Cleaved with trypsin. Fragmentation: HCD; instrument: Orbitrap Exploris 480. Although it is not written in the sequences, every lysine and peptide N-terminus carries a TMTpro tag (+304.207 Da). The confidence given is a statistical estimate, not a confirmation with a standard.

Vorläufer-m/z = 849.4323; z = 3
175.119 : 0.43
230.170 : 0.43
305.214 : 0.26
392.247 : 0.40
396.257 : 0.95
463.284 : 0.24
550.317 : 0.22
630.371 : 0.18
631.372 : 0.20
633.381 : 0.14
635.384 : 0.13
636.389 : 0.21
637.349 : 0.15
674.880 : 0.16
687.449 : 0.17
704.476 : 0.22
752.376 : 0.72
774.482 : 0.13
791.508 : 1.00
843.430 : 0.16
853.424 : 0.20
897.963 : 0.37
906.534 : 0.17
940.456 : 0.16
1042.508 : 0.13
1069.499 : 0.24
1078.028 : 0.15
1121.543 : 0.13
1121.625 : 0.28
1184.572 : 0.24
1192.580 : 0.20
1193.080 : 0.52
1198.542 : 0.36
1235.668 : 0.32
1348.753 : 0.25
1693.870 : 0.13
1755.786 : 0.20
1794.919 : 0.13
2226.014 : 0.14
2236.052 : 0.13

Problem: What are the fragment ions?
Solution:
m/z 175.119: y1
m/z 704.476: y3
m/z 791.508: y4
m/z 396.257: y4^2+
m/z 906.534: y5
m/z 1121.625: y7
m/z 1235.668: y8
m/z 1348.753: y9
m/z 674.880: y9^2+
m/z 1693.870: y12
m/z 1794.919: y13
m/z 897.963: y13^2+
m/z 1042.508: y16^2+
m/z 1078.028: y17^2+
m/z 392.247: b1
m/z 463.284: b2
m/z 550.317: b3
m/z 637.349: b4
m/z 752.376: b5
m/z 853.424: b6
m/z 940.456: b7
m/z 1069.499: b8
m/z 1198.542: b9
m/z 1755.786: b14
m/z 687.449: y3-NH3
m/z 774.482: y4-NH3
m/z 843.430: prec-H2O^3+
m/z 305.214: tag ion

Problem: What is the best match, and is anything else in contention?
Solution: SASSDTSEELNSQDSPKR (prob. 99%)